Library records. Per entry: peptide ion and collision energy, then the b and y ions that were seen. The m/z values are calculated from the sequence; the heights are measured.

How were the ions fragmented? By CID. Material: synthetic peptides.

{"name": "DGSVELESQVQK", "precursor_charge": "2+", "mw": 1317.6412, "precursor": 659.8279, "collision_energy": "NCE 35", "peaks": [[260.088, 14, "b3"], [275.171, 14, "y2"], [359.156, 12, "b4"], [374.240, 27, "y3"], [416.232, 7, "y7++"], [480.753, 6, "y8++"], [488.199, 34, "b5"], [502.298, 32, "y4"], [530.288, 23, "y9++"], [589.330, 88, "y5"], [601.283, 73, "b6"], [602.314, 62, "y11++"], [718.373, 82, "y6"], [730.325, 54, "b7"], [817.357, 23, "b8"], [831.457, 85, "y7"], [945.416, 22, "b9"], [960.500, 100, "y8"], [1044.484, 43, "b10"], [1059.568, 18, "y9"], [1146.600, 1, "y10"], [1172.543, 64, "b11"]]}

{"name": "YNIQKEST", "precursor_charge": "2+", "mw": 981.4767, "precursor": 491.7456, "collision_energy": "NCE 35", "peaks": [[207.098, 8, "y2"], [278.114, 100, "b2"], [296.650, 1, "y5++"], [324.179, 1, "b5++"], [336.140, 2, "y3"], [353.193, 7, "y6++"], [388.701, 3, "b6++"], [391.198, 29, "b3"], [410.214, 2, "y7++"], [432.217, 22, "b7++"], [464.235, 35, "y4"], [519.256, 13, "b4"], [592.294, 63, "y5"], [647.351, 4, "b5"], [705.378, 99, "y6"], [776.394, 25, "b6"], [819.421, 9, "y7"], [863.426, 33, "b7"]]}

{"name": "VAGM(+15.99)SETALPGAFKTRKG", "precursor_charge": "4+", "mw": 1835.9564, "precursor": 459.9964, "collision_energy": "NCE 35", "peaks": [[154.433, 1, "y4+++"], [171.113, 8, "b2"], [197.131, 1, "y5+++"], [204.134, 1, "y2"], [228.134, 1, "b3"], [231.145, 1, "y4++"], [246.154, 1, "y6+++"], [269.833, 1, "y7+++"], [295.193, 1, "y5++"], [321.191, 21, "y9+++"], [358.885, 5, "y10+++"], [360.235, 1, "y3"], [375.170, 4, "b4"], [382.565, 6, "y11+++"], [404.245, 1, "y7++"], [416.247, 21, "y12+++"], [461.283, 1, "y4"], [462.202, 1, "b5"], [481.283, 100, "y9++"], [488.272, 1, "y14+++"], [537.825, 32, "y10++"], [556.291, 10, "y16+++"], [573.343, 55, "y11++"], [579.970, 4, "y17+++"], [587.982, 1, "b17+++"], [589.378, 1, "y5"], [591.244, 5, "b6"], [623.867, 46, "y12++"], [688.388, 1, "y13++"], [692.292, 3, "b7"], [731.904, 1, "y14++"], [736.446, 1, "y6"], [763.329, 11, "b8"], [805.422, 1, "y15++"], [807.484, 1, "y7"], [817.422, 1, "b16++"], [864.505, 1, "y8"], [876.413, 1, "b9"], [1145.679, 1, "y11"]]}

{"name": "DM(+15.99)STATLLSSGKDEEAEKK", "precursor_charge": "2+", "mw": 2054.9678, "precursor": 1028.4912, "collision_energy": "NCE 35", "peaks": [[350.102, 1, "b3"], [404.250, 2, "y3"], [451.149, 1, "b4"], [475.287, 12, "y4"], [517.262, 5, "y9++"], [522.186, 2, "b5"], [604.294, 10, "y11++"], [604.330, 10, "y5"], [623.234, 1, "b6"], [660.836, 2, "y12++"], [662.308, 1, "b13++"], [717.378, 9, "y13++"], [726.830, 2, "b14++"], [733.373, 38, "y6"], [736.318, 6, "b7"], [767.902, 12, "y14++"], [791.351, 2, "b15++"], [803.420, 7, "y15++"], [826.870, 3, "b16++"], [848.400, 20, "y7"], [849.402, 14, "b8"], [853.944, 10, "y16++"], [891.391, 6, "b17++"], [897.460, 22, "y17++"], [936.434, 4, "b9"], [955.438, 11, "b18++"], [970.978, 100, "y18++"], [976.495, 8, "y8"], [1033.516, 5, "y9"], [1080.488, 5, "b11"], [1120.548, 29, "y10"], [1207.580, 78, "y11"], [1208.583, 22, "b12"], [1320.664, 52, "y12"], [1323.610, 19, "b13"], [1433.748, 18, "y13"], [1452.652, 7, "b14"], [1534.796, 15, "y14"], [1581.695, 9, "b15"], [1605.833, 6, "y15"], [1652.732, 4, "b16"], [1781.775, 14, "b17"], [1793.913, 1, "y17"], [1909.870, 3, "b18"], [1940.948, 1, "y18"]]}

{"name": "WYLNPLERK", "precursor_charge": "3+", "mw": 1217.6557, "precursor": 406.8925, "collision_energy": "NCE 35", "peaks": [[147.113, 3, "y1"], [152.111, 9, "y2++"], [273.174, 1, "y4++"], [303.214, 6, "y2"], [321.700, 55, "y5++"], [350.150, 19, "b2"], [378.722, 20, "y6++"], [432.257, 29, "y3"], [435.264, 100, "y7++"], [463.234, 2, "b3"], [516.795, 90, "y8++"], [536.782, 20, "b8++"], [545.341, 3, "y4"], [577.277, 3, "b4"], [642.393, 5, "y5"], [674.330, 4, "b5"], [756.436, 1, "y6"], [916.456, 2, "b7"]]}

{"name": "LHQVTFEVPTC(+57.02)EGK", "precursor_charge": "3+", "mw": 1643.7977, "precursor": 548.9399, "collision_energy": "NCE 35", "peaks": [[167.092, 1, "y3++"], [190.108, 1, "b3++"], [204.134, 1, "y2"], [239.642, 1, "b4++"], [247.107, 1, "y4++"], [251.150, 1, "b2"], [290.166, 1, "b5++"], [333.177, 1, "y3"], [346.158, 62, "y6++"], [363.700, 1, "b6++"], [379.209, 1, "b3"], [395.692, 13, "y7++"], [428.222, 15, "b7++"], [460.213, 4, "y8++"], [477.756, 91, "b8++"], [478.277, 48, "b4"], [493.208, 2, "y4"], [526.282, 3, "b9++"], [533.747, 3, "y9++"], [576.806, 2, "b10++"], [579.325, 2, "b5"], [584.271, 1, "y10++"], [594.255, 3, "y5"], [633.805, 1, "y11++"], [656.821, 1, "b11++"], [691.308, 100, "y6"], [697.835, 1, "y12++"], [721.343, 3, "b12++"], [726.393, 2, "b6"], [749.853, 1, "b13++"], [766.364, 1, "y13++"], [790.376, 6, "y7"], [855.436, 17, "b7"], [919.419, 1, "y8"], [954.504, 23, "b8"], [1051.557, 1, "b9"], [1066.487, 1, "y9"]]}

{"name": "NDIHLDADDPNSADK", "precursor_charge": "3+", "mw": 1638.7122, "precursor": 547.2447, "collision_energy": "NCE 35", "peaks": [[167.092, 1, "y3++"], [210.608, 1, "y4++"], [230.077, 13, "b2"], [262.140, 4, "y2"], [267.630, 1, "y5++"], [297.156, 1, "b5++"], [316.156, 71, "y6++"], [333.177, 5, "y3"], [343.161, 3, "b3"], [354.669, 4, "b6++"], [373.669, 29, "y7++"], [390.188, 6, "b7++"], [420.209, 13, "y4"], [431.183, 10, "y8++"], [447.701, 29, "b8++"], [466.701, 4, "y9++"], [480.220, 4, "b4"], [505.215, 95, "b9++"], [524.215, 7, "y10++"], [534.252, 18, "y5"], [553.741, 1, "b10++"], [580.757, 2, "y11++"], [593.304, 4, "b5"], [610.763, 3, "b11++"], [631.305, 100, "y6"], [649.286, 12, "y12++"], [654.279, 5, "b12++"], [689.797, 1, "b13++"], [705.828, 87, "y13++"], [708.331, 9, "b6"], [746.332, 29, "y7"], [747.311, 16, "b14++"], [763.342, 25, "y14++"], [779.368, 11, "b7"], [861.358, 10, "y8"], [894.395, 12, "b8"], [932.396, 3, "y9"], [1009.422, 27, "b9"], [1047.422, 1, "y10"], [1106.475, 1, "b10"], [1160.507, 1, "y11"], [1220.518, 1, "b11"], [1378.587, 1, "b13"]]}

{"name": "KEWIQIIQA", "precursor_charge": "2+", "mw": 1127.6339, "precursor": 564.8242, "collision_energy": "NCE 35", "peaks": [[218.114, 23, "y2"], [258.145, 6, "b2"], [279.158, 1, "b4++"], [331.198, 19, "y3"], [343.187, 1, "b5++"], [399.729, 13, "b6++"], [444.224, 19, "b3"], [444.282, 19, "y4"], [456.271, 53, "b7++"], [520.300, 100, "b8++"], [557.308, 13, "b4"], [572.340, 13, "y5"], [685.367, 34, "b5"], [685.424, 34, "y6"], [798.451, 61, "b6"], [871.504, 2, "y7"], [911.535, 81, "b7"], [1000.546, 1, "y8"], [1039.594, 1, "b8"]]}